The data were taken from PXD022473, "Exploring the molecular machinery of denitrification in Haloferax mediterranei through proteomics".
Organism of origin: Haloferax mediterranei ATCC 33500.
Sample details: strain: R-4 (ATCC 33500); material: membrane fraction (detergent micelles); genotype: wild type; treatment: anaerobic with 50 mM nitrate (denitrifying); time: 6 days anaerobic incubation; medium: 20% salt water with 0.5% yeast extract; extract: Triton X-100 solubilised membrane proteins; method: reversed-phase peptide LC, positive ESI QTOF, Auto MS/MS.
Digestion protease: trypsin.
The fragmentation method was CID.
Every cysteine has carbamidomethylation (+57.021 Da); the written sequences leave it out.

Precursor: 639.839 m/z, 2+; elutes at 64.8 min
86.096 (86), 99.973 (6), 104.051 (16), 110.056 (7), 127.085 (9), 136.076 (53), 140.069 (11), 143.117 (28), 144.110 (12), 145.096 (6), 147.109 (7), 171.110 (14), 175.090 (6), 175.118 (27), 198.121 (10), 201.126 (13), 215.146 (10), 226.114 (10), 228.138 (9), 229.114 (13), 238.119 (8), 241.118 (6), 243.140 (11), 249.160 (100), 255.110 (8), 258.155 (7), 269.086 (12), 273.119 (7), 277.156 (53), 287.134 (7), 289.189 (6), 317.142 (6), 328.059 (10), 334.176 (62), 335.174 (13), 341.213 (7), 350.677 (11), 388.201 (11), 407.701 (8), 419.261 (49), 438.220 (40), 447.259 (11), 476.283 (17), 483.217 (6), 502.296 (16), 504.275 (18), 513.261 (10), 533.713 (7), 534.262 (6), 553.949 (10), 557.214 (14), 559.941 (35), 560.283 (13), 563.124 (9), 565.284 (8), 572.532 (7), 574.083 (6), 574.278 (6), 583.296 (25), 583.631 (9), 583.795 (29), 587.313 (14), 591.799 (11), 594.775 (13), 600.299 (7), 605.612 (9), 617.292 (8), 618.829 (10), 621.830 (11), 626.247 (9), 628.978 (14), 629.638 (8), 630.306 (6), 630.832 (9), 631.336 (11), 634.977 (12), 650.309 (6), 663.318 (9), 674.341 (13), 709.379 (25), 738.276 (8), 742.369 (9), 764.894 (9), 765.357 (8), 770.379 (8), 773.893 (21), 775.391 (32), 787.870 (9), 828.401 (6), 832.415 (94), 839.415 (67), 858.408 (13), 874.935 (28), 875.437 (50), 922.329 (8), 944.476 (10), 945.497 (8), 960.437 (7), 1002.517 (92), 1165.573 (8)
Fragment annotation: 175.118: y1 +R | 502.296: y4 +VLD | 674.341: y6 +GD | 775.391: y7 +T | 388.201: y7(2+) | 832.415: y8 +G | 945.497: y9 +I | 1002.517: y10 +G | 1165.573: y11 +Y | 583.296: y11(2+) | 277.156: b2 +LY | 334.176: b3 +G | 447.259: b4 +I | 504.275: b5 +G | 273.119: y2-17 | 600.299: y5-17 | 407.701: y8-18(2+) | 587.313: b6-18 | 249.160: a2 | 419.261: a4 | 476.283: a5 | 630.832: precursor-18(2+) | 143.117: internal-GI-28 | 171.110: internal-GI | 86.096: imm(L/I) | 136.076: imm(Y) | 583.795: y11(2+) 13C | 631.336: precursor-18(2+) 13C
Possible sequences: {"LYGIGTGDVLDR": "99%"}
Modifications: none | Cleavages seen: 8 of 11 | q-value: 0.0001 | Measured neutral mass: 1277.663 Da